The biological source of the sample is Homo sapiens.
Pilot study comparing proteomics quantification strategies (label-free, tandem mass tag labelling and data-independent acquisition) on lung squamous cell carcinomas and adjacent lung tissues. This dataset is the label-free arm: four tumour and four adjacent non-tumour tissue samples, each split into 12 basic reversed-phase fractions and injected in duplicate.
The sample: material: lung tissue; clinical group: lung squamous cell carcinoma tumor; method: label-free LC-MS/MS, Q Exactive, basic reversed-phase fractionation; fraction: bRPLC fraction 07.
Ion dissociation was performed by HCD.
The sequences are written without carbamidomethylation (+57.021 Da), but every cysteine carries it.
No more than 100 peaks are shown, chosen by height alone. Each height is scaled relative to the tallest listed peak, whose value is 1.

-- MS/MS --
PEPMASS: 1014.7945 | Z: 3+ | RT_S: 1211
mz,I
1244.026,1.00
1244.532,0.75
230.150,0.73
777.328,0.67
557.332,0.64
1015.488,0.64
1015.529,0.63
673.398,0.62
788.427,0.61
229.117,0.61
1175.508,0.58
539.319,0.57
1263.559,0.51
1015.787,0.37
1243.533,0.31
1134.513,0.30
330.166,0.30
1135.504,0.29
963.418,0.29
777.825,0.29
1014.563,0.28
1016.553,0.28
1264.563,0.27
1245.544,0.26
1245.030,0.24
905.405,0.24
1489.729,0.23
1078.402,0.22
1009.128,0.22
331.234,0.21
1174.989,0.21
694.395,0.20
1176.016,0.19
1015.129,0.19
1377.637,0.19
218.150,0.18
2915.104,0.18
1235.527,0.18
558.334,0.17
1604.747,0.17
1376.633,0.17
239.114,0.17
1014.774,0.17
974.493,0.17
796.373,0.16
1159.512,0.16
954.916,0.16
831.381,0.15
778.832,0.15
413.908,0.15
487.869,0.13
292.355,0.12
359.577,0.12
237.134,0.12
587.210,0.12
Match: DLTKVHTECCHGDLLECADDRADLAK
Confidence: 99%
Chemical formula: C123H200N38O46S3
Error: -0.8 ppm
Bond coverage: 15 of 25
Protein match: Albumin (ALB, P02768)
Protein's organism: Homo sapiens
Precursor neutral mass: 3041.362 Da
Order taken from the database: D1-L2, K4-V5, T7-H11, A18-D19, R21-D23, A25-K26
Interpreted peaks: y2 218.150, b2 229.117, int. TK 230.150, int. VH 237.134, int. HT 239.114, b3 330.166, y3 331.234, b5-H2O 539.319, b5 557.332, b5 isotope 558.334, y6 673.398, b6 694.395, b13²⁺ 777.328, b13²⁺ isotope 777.825, y7 788.427, y15²⁺ 831.381, b16²⁺ 954.916, y9 974.493, p-NH3³⁺ 1009.128, y10 1134.513, y20²⁺ 1174.989, y21²⁺ 1243.533, y11 1263.559, y11 isotope 1264.563, y12 1376.633, y12 isotope 1377.637, y13 1489.729, y14 1604.747